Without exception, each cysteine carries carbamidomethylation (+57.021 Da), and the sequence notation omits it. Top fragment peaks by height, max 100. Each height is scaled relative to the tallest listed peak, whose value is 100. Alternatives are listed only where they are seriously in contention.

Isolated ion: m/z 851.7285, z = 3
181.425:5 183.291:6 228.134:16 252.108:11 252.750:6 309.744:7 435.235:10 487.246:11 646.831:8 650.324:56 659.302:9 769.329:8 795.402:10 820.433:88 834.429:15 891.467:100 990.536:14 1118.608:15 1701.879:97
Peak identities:
| m/z | ion |
|---|---|
| 435.235 | y3+ +PYR |
| 650.324 | y6+ +GGT |
| 820.433 | y8+ +GL |
| 891.467 | y9+ +A |
| 990.536 | y10+ +V |
| 769.329 | b8-H2O+ |
| 228.134 | internal-QV |
Best hit: VDEDGGITLTNCCQVAGLGGTPYR
Reliability: highly likely
Not ruled out: none found
Modified residues: only the fixed ones
Molecular formula: C105H169N31O39S2
Mass error: +0.1 ppm
Share of listed intensity explained: 59%
Cleavages seen: 5 of 23
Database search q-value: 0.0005
Precursor neutral mass: 2552.164 Da
Order not fixed by the main ion series: V1-Q14, G17-L18, G19-T21, P22-R24

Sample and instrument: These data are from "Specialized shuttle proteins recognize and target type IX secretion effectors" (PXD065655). Material from Flavobacterium johnsoniae was analysed. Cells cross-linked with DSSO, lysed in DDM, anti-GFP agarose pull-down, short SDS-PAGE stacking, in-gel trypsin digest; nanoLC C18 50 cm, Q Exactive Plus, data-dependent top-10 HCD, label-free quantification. Conditions of this sample: strain: CJ1827 (streptomycin-resistant derivative of ATCC 17061); material: cell lysate; medium: Casitone Yeast Extract (CYE); extract: anti-GFP co-immunoprecipitation after DSSO cross-linking. The peptides come from proteins digested with trypsin. The peptides were measured on Q Exactive Plus. Fragments with a clear isotope pattern were recalculated as singly charged ions.